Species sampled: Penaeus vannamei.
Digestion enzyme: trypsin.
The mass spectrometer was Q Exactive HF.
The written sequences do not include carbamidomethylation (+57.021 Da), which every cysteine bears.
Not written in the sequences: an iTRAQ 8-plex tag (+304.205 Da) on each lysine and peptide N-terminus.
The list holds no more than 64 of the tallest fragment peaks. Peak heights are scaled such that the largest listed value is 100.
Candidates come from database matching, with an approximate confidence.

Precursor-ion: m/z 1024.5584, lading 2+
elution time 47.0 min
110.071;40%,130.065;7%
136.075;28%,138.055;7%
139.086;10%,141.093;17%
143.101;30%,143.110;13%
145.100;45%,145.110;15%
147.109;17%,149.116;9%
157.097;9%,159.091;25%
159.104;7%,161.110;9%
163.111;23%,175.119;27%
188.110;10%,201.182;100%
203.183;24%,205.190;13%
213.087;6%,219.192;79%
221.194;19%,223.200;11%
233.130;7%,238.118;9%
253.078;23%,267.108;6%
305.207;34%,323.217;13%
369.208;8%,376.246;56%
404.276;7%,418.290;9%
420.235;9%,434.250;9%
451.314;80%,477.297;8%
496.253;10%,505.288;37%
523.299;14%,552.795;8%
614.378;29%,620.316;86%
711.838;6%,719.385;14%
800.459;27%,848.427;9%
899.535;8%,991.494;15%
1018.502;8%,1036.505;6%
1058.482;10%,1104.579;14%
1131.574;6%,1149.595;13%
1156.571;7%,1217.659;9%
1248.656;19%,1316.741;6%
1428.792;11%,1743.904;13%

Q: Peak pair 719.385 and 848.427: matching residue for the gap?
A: Spacing 129.042 -> glutamate (E), residue mass 129.043.

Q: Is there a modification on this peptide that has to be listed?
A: Yes, list deamidation on N3.

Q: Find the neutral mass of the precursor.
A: A neutral mass of 2047.102 Da follows from (m/z − 1.00728) × 2.

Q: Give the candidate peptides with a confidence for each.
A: AEN(deam)VESTLVWYK, probability 99%

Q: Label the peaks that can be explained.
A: 136.075 (immonium Y); 159.091 (immonium W); 376.246 (b1); 451.314 (y1); 477.297 (a2); 505.288 (b2); 614.378 (y2); 620.316 (b3); 719.385 (b4); 800.459 (y3); 848.427 (b5); 899.535 (y4); 1018.502 (b7-18); 1036.505 (b7); 1131.574 (b8-18); 1149.595 (b8); 1248.656 (b9); 1428.792 (y9)

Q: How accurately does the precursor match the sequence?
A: Theoretical m/z 1024.5616; mass error -3.2 ppm.

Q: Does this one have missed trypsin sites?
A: None were missed.

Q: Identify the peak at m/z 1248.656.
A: Ion b9 is the peak at m/z 1248.656: the first 9 residues (AENVESTLV), charge 1+.